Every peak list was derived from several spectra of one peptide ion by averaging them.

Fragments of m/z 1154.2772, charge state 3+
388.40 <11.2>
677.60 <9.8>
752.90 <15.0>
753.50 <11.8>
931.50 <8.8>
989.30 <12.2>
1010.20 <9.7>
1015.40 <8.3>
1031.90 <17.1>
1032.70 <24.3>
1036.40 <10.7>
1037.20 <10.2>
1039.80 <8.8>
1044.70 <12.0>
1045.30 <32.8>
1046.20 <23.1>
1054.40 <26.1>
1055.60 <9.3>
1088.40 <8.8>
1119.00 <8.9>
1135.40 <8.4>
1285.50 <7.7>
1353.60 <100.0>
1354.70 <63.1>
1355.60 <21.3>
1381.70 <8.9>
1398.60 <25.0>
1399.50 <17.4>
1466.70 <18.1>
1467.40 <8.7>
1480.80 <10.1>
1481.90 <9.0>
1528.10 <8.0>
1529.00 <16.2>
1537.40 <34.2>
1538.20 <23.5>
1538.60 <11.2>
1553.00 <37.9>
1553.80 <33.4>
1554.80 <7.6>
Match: AGTDADAKGAGEAGLLPALDLSIPQLSLDAQLPSGK
Confidence: high
Chemical formula: C150H250N40O53; Calculated mass: 3459.8097 Da; Matched intensity: 50%; Species: Rattus norvegicus; Residues the ladder does not order: A1-D4, A5-L15, P17-S22, P24-L26, S27-Q31, P33-K36
Fragment annotation: 388.40 y4 | 677.60 y13++ | 1015.40 y10 | 1031.90 y20++ | 1039.80 y32+++ | 1054.40 b23++ | 1088.40 y21++ | 1285.50 b15 | 1353.60 y13 | 1354.70 y13 iso1 | 1381.70 b29++ or b16-NH3 | 1398.60 b16 | 1399.50 b16 iso1 | 1466.70 y14 | 1480.80 b31++ | 1537.40 b32++

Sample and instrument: organism=Rattus norvegicus. Fragmentation mode: CID. Fragments were measured at unit resolution, so match them within 0.5 m/z.